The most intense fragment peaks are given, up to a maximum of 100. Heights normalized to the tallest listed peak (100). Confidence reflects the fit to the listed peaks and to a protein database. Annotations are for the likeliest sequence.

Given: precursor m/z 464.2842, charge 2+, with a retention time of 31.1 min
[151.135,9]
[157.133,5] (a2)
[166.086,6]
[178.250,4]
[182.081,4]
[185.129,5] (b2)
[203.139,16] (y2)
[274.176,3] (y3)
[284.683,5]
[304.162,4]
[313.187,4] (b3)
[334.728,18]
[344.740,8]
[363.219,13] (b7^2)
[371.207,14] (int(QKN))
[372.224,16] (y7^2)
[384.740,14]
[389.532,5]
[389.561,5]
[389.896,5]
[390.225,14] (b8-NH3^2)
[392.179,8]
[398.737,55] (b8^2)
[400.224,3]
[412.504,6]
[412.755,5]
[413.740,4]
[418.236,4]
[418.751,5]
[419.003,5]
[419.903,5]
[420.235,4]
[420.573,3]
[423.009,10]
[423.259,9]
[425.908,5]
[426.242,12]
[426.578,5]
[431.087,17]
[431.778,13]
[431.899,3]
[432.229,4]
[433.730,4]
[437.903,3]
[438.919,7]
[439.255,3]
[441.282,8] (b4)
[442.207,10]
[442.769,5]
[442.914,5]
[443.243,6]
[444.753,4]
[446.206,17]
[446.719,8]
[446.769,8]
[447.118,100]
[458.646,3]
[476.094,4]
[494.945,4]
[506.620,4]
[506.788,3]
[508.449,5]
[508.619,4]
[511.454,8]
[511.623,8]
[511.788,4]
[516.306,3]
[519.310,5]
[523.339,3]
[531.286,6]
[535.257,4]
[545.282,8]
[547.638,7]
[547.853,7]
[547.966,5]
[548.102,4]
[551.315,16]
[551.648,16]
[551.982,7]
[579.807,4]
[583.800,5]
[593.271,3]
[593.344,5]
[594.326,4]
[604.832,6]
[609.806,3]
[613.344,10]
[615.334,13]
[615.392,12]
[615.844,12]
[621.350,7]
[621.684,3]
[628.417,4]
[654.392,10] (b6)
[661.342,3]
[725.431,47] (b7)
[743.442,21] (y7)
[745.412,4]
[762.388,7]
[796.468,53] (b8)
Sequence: ALQKNVAAL 99%
Modified residues: none; Elemental formula: C41H74N12O12; Calculated monoisotopic mass: 926.5549 Da; Error: -1.2 ppm; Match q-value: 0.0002; Species: Homo sapiens; Observed mass: 926.554 Da; Residues the ladder does not order: A1-L2, N5-V6

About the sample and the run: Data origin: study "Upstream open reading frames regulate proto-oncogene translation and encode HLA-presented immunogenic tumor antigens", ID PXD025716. The sample under study is from Homo sapiens. Sample conditions: material: CD34-enriched hematopoietic progenitor cells from mobilized blood; clinical group: benign (no hematological malignancy); extract: HLA class I peptides (W6/32 immunoaffinity); method: nano-LC-MS/MS, Orbitrap Fusion Lumos, CID, positive. The peptides were not produced by a protease digestion step. Fragmentation: CID.